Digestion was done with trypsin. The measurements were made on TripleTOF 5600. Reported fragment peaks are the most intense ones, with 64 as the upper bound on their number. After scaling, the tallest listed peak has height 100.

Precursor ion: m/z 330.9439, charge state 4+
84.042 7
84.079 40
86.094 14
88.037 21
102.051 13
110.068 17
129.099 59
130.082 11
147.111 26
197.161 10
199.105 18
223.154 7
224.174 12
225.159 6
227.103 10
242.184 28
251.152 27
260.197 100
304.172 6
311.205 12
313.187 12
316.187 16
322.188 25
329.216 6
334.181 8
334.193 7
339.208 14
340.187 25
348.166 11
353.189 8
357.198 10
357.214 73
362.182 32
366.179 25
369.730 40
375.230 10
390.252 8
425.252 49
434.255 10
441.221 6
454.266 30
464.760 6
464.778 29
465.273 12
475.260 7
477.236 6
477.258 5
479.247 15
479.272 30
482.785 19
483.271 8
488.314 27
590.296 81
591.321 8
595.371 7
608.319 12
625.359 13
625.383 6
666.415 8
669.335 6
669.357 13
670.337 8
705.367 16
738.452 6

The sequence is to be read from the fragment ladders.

At charge 4+, a precursor m/z of 330.9439 gives a neutral mass of 1319.746 Da.

Stepping through the y ions from the C-terminus, beginning from water plus a proton (19.018):
y1 147.111: +128.093 = K
y2 260.197: +113.086 = L/I
y3 375.230: +115.033 = D
y4 488.314: +113.084 = L/I
y5 625.359: +137.045 = H
y6 738.452: +113.093 = L/I
MH+ - last y ion: 582.30 = a gap, left open

b series, read from the N-terminus, starting from a proton (1.007):
b2 242.184: +241.177 = a gap, perhaps K + L/I
b3 357.214: +115.030 = D
b4 454.266: +97.052 = P

Between the cleavages of b 454.266 and y 738.452, by the precursor mass: 129.04 = E

These singly charged ions give only part of the sequence: [241.177]DPELHLDLK. Leu and Ile weigh the same, so both are written L.

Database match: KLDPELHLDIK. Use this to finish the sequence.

KL accounts for the 241.177 gap (calc. 241.179).
The peptide's calculated mass is 1319.745 Da.

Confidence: 0.99
Marked peaks: y1 (147.111) | y2 (260.197) | y3 (375.230) | y4 (488.314) | y5 (625.359) | y5^2+ (313.187) | y6 (738.452) | y6^2+ (369.730) | y7^2+ (434.255) | y8^2+ (482.785) | y8^3+ (322.188) | b2 (242.184) | b3 (357.214) | b4 (454.266) | b8^3+ (316.187) | y7-H2O^2+ (425.252) | b2-H2O (224.174) | b2-NH3 (225.159) | b3-H2O (339.208) | b3-NH3 (340.187) | b8-H2O^2+ (464.760) | a3 (329.216) | int. LH-CO (223.154) | int. PE (227.103) | int. LH (251.152) | int. HLD (366.179) | imm L/I (86.094)